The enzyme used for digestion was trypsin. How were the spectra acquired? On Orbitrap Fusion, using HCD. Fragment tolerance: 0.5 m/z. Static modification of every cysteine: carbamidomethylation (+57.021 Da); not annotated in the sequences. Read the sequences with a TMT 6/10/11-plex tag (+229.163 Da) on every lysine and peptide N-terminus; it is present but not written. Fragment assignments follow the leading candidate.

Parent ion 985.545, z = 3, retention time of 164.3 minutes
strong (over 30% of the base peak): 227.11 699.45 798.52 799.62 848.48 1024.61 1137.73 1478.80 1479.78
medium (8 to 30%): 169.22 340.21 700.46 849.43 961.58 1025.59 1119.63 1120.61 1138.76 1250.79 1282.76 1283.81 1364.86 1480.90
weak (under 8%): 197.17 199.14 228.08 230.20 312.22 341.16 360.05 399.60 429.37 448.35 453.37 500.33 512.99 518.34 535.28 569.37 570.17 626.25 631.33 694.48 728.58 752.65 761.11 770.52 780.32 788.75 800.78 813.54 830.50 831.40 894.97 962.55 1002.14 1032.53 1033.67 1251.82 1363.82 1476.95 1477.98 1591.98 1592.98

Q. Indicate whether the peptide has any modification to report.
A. Negative.

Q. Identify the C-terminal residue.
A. That is arginine (R).

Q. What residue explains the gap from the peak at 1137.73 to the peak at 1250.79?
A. The two peaks differ by 113.06; this matches leucine or isoleucine (L/I), residue mass 113.08.

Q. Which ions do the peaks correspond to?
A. 518.34 y4-NH3; 535.28 y4; 699.45 b5; 700.46 b5+i; 770.52 a6; 798.52 b6; 799.62 b6+i; 830.50 y7-H2O; 831.40 y7-NH3; 848.48 y7; 849.43 y7+i; 961.58 y8; 962.55 y8+i; 1024.61 b8; 1025.59 b8+i; 1032.53 y9; 1033.67 y9+i; 1119.63 y10; 1137.73 b9; 1138.76 b9+i; 1250.79 b10; 1251.82 b10+i; 1282.76 y11; 1283.81 y11+i; 1476.95 b12; 1477.98 b12+i; 1478.80 y13; 1591.98 y14; 1592.98 y14+i

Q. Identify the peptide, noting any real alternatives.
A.
1) SLGPDVPELIILPVYSALPSEMQTR (confidence 99%)